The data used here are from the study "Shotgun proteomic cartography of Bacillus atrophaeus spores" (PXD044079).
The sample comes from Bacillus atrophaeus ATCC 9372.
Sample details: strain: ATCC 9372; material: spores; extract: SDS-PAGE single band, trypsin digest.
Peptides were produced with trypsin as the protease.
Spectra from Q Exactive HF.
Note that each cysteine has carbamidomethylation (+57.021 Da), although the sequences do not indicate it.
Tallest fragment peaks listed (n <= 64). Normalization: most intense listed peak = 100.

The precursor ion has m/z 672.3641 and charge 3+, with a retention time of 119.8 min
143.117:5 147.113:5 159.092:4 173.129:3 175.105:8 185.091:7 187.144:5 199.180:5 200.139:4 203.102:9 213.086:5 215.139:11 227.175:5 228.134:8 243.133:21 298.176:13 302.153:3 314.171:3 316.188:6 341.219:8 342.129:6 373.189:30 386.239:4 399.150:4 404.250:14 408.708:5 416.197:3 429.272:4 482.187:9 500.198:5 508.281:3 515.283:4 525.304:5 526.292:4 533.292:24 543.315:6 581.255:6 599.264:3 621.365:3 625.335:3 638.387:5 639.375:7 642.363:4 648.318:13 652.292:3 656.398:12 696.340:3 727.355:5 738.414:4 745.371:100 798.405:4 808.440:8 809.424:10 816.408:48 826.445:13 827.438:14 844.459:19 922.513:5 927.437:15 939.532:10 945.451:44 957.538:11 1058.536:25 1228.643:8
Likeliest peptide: TTILNIMGILEAPDEGTVK
Confidence in the match: 0.99
PTMs: none
Formula: C88H151N21O30S
Monoisotopic mass: 2014.0656 Da
Mass error: +2.4 ppm
Bond coverage: 15 of 18
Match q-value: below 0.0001
Marked peaks: 745.371 -> y7, 816.408 -> y8, 945.451 -> y9, 373.189 -> y7++, 1058.536 -> y10, 533.292 -> y5, 243.133 -> LE internal, 844.459 -> b8, 927.437 -> y9-H2O, 827.438 -> b8-NH3, 404.250 -> y4, 648.318 -> y6, 826.445 -> b8-H2O, 298.176 -> b3-H2O, 656.398 -> b6, 215.139 -> TI internal, 957.538 -> b9, 939.532 -> b9-H2O, 203.102 -> b2, 341.219 -> ILN internal, 228.134 -> LN internal, 175.105 -> a2, 1228.643 -> y12, 639.375 -> b6-NH3, 185.091 -> b2-H2O, 543.315 -> b5, 342.129 -> PDE internal, 316.188 -> b3, 199.180 -> IL-CO internal, 727.355 -> y7-H2O, 638.387 -> b6-H2O, 213.086 -> PD internal, 227.175 -> IL internal, 500.198 -> PDEGT internal, 187.144 -> TI-CO internal, 147.113 -> y1, 525.304 -> b5-H2O, 408.708 -> y8++, 200.139 -> LN-CO internal, 526.292 -> b5-NH3, 399.150 -> PDEG internal, 429.272 -> b4, 798.405 -> y8-H2O, 515.283 -> y5-H2O, 386.239 -> y4-H2O, 314.171 -> LEA internal, 599.264 -> PDEGTV internal, 416.197 -> NIMG internal, 302.153 -> IMG internal